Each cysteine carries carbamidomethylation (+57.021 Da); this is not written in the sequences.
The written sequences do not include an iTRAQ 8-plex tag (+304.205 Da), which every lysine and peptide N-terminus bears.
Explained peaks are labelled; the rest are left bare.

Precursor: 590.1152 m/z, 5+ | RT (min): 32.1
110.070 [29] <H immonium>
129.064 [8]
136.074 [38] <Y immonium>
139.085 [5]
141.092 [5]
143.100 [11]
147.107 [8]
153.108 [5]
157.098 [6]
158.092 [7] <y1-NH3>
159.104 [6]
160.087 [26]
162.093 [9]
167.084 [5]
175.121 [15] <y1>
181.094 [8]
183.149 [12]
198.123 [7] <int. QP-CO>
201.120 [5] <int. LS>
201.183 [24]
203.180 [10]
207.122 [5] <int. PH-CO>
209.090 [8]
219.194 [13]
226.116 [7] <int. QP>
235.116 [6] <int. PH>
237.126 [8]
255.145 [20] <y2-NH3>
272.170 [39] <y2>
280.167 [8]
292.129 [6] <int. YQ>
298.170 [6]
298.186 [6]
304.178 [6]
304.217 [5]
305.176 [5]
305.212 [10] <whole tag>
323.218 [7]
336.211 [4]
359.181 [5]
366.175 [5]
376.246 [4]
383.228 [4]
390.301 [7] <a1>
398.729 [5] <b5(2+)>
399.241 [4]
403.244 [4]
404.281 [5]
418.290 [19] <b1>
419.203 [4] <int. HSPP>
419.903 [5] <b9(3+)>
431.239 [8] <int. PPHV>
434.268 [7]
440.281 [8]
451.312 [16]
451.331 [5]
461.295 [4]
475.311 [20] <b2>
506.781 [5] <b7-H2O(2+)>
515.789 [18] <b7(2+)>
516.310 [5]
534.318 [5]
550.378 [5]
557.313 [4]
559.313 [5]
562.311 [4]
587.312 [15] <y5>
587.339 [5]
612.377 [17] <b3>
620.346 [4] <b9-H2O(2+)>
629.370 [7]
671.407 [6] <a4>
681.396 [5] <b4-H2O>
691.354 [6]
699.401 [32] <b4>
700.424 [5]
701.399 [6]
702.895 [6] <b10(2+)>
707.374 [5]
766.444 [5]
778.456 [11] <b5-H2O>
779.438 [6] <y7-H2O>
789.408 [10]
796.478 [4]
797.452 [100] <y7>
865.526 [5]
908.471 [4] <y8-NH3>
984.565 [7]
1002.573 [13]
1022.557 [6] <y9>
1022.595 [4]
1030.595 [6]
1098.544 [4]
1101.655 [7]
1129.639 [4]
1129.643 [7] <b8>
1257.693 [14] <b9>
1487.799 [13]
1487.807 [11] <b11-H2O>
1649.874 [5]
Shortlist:
  LGHSPPHVQFTYQQPQPLSVEPR, probability 0.99
PTMs: only the fixed ones
Molecular formula: C127[13C]7H204N37[15N]O37
Bond coverage: 14 of 22
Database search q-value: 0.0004
Protein match: Plexin-B2 (Plxnb2, B2RXS4)
Residues the ladder does not order: P6-H7, T11-Q14, P15-Q16, P17-L18, S19-E21

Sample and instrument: The sample was prepared from Mus musculus. Sample conditions: material: cultured fibroblast cells; time: 24 h treatment; medium: DMEM with 10% fetal bovine serum; mixed in run: normal NIH-3T3 and Ras-transformed NIH-3T3 cells treated with vehicle (DMSO), geldanamycin, PU-H71 or pochoxime A. Proteins were proteolysed with trypsin. Instrument: TripleTOF 5600.